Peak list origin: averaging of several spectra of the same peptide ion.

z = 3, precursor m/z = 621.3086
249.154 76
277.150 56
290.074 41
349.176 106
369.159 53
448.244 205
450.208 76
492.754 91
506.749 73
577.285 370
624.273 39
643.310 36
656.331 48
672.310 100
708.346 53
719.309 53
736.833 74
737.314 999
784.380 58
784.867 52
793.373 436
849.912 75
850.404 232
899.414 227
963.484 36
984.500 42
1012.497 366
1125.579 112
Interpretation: YILEHQDLIC(cam)EVSSR
Confidence in the match: near certain, 99%
Modified residues: carbamidomethylation on C10 | Chemical formula: C80H128N22O27S | Stretches of unproven order: S13-R15
Fragment assignments: 249.154 -> a2, 277.150 -> b2, 290.074 -> internal C(cam)E, 349.176 -> y3, 369.159 -> y6(2+), 448.244 -> y4, 450.208 -> b7(2+), 506.749 -> b8(2+), 577.285 -> y5, 643.310 -> b10(2+), 656.331 -> b5, 672.310 -> y11(2+), 719.309 -> y6-18, 736.833 -> y12(2+), 737.314 -> y6, 784.380 -> b6, 784.867 -> y13-17(2+), 793.373 -> y13(2+), 849.912 -> y14(2+), 850.404 -> y7, 899.414 -> b7, 963.484 -> y8, 984.500 -> a8, 1012.497 -> b8, 1125.579 -> b9

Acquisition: In terms of species, the sample is from Zea mays. Note that fragmentation was by CID.